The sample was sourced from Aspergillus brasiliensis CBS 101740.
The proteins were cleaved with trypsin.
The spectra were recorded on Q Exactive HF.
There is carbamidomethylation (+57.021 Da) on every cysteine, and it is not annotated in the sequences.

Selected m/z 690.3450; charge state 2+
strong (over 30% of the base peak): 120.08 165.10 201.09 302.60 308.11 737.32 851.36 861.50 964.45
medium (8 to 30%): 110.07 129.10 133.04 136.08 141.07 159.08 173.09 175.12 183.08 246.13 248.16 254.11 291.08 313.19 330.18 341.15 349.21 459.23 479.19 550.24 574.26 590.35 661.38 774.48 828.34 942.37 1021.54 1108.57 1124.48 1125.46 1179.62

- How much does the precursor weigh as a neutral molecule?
  Using (m/z − 1.00728) × 2, the mass is 1378.675 Da.

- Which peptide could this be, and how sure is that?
  EAASCSLAQLTTK
Reliability: firm, 99%

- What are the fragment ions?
  129.10: y(1)-H2O
133.04: imm C(cam)
173.09: a(2)
183.08: b(2)-H2O
201.09: b(2)
248.16: y(2)
254.11: b(3)-H2O
313.19: LAQ internal
341.15: b(4)-H2O
349.21: y(3)
590.35: y(5)
661.38: y(6)
774.48: y(7)
861.50: y(8)
1021.54: y(9)
1108.57: y(10)
1179.62: y(11)